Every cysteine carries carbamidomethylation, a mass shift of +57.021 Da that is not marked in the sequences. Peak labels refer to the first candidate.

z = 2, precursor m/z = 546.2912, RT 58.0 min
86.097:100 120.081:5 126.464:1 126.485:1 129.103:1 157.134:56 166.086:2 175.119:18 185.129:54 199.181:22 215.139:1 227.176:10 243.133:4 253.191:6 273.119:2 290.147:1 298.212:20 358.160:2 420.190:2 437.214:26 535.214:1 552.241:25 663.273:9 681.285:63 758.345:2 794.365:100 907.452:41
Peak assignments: {"y1 +R": 175.119, "y2 +D": 290.147, "y3 +F": 437.214, "y4 +D": 552.241, "y5 +E": 681.285, "y6 +L": 794.365, "y7 +I": 907.452, "b2 +AL": 185.129, "b3 +I": 298.212, "y2-17": 273.119, "y3-17": 420.190, "y4-17": 535.214, "y5-18": 663.273, "a2": 157.134, "internal LI-28": 199.181, "internal LE-28": 215.139, "internal LI": 227.176, "internal LE": 243.133, "internal LED": 358.160, "L/I immonium": 86.097, "F immonium": 120.081}
Matches:
  ALILEDFDR, probability 99%
Bonds covered: 7 of 8
Species: Sordaria macrospora
Residues whose order the peaks leave open: A1-L2

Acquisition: The sample was taken from Sordaria macrospora. Conditions of this sample: strain: R19027 (wild type); genotype: wild type; genome: PRJNA391581; material: mycelium; time: 7 days; medium: BMM liquid medium; method: trypsin digestion, pH 8. Protease for the digest: trypsin.